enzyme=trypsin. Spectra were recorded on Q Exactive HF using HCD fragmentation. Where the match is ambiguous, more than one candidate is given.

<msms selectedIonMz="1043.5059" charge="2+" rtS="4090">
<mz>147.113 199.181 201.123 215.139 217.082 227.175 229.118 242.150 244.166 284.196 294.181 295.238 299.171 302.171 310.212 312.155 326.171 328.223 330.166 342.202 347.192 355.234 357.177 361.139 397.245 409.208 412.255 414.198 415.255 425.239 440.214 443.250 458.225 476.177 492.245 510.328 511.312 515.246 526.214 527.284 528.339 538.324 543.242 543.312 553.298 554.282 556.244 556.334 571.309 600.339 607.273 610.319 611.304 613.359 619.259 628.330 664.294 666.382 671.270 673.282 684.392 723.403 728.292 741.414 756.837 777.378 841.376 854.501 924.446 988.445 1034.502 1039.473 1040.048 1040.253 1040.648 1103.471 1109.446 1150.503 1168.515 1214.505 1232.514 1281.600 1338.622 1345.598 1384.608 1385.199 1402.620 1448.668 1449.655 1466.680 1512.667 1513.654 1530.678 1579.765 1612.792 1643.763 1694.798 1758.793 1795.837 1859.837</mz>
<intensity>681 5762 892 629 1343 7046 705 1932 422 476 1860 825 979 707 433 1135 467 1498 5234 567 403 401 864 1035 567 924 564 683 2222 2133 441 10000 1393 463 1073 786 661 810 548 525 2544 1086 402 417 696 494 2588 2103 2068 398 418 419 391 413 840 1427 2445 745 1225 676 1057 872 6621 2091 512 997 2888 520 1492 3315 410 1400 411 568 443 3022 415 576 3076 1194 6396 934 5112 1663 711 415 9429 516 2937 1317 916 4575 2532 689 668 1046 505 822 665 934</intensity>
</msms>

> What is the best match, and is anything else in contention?
#1 ILTDIQGIEDFLGDM(ox)DFK [near certain]

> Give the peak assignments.
147.113 y1
294.181 y2
409.208 y3
556.244 y4
671.270 y5
728.292 y6
841.376 y7
988.445 y8
1103.471 y9
1232.514 y10
1345.598 y11
1402.620 y12
1530.678 y13
1643.763 y14
1758.793 y15
1859.837 y16
227.175 b2
328.223 b3
443.250 b4
556.334 b5
684.392 b6
741.414 b7
854.501 b8
492.245 y4-CH4SO
607.273 y5-CH4SO
777.378 y7-CH4SO
924.446 y8-CH4SO
1039.473 y9-CH4SO
1168.515 y10-CH4SO
1214.505 y10-H2O
1281.600 y11-CH4SO
664.294 y11-H2O 2+
1338.622 y12-CH4SO
1384.608 y12-H2O
1466.680 y13-CH4SO
1512.667 y13-H2O
1513.654 y13-NH3
756.837 y13-H2O 2+
1579.765 y14-CH4SO
1694.798 y15-CH4SO
1795.837 y16-CH4SO
310.212 b3-H2O
425.239 b4-H2O
538.324 b5-H2O
666.382 b6-H2O
723.403 b7-H2O
199.181 a2
415.255 a4
528.339 a5
1034.502 precursor-H2O 2+
201.123 DI-CO internal
215.139 LT internal
217.082 TD internal
229.118 DI internal
242.150 IQ internal
299.171 IQG internal
312.155 LTD-H2O internal
330.166 LTD internal
357.177 DIQ internal
412.255 IQGI internal
414.198 DIQG internal
458.225 TDIQ internal

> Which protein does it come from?
Polyribonucleotide nucleotidyltransferase (pnp, P72659), residues 488 to 505.